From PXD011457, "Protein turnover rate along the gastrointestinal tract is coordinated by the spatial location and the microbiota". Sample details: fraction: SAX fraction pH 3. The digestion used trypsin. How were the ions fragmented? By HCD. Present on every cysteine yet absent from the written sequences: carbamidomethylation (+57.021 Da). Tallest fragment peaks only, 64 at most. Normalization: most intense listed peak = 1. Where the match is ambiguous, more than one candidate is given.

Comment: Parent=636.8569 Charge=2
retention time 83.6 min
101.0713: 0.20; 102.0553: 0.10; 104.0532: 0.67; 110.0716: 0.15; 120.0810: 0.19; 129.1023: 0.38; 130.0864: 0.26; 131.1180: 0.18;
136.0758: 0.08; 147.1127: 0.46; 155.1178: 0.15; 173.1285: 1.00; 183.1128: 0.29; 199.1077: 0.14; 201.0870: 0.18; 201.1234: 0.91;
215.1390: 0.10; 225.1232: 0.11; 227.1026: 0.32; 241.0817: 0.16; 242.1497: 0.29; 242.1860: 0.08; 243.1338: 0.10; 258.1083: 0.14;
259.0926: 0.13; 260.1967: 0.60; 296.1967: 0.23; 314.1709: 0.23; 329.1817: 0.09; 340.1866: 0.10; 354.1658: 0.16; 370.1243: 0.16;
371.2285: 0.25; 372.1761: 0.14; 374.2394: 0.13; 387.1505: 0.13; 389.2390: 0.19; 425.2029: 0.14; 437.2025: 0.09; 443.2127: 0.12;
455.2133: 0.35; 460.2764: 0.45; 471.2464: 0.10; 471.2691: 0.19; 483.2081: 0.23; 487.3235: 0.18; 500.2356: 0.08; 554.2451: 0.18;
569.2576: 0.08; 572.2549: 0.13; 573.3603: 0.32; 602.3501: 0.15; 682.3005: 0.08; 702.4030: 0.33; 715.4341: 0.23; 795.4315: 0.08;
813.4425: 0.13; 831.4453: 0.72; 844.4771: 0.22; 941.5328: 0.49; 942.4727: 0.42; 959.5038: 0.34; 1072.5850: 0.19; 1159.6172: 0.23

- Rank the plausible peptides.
  LSLQEELAELK
Assignment confidence: firm, 99%

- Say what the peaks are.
  101.0713 Imm-Q
102.0553 Imm-E
129.1023 y1-H2O
130.0864 y1-NH3
147.1127 y1
173.1285 a2
183.1128 b2-H2O
201.0870 AE internal
201.1234 b2
215.1390 EL-CO internal
225.1232 EL-H2O internal
241.0817 EE-H2O internal
242.1497 LQ internal
242.1860 y2-H2O
243.1338 EL internal
258.1083 QE internal
259.0926 EE internal
260.1967 y2
296.1967 b3-H2O
314.1709 ELA internal
329.1817 SLQ internal
354.1658 EEL-H2O internal
371.2285 y3-H2O
372.1761 EEL internal
387.1505 QEE internal
389.2390 y3
443.2127 EELA internal
460.2764 y4
471.2464 y8-H2O^2
500.2356 LQEE internal
573.3603 y5
702.4030 y6
795.4315 b7-H2O
813.4425 b7
831.4453 y7
942.4727 y8-NH3
959.5038 y8
1072.5850 y9
1159.6172 y10

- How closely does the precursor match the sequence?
  Theoretical m/z 636.8559; mass error +1.5 ppm.

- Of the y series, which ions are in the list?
  y1, y2, y3, y4, y5, y6, y7, y8, y9 and y10.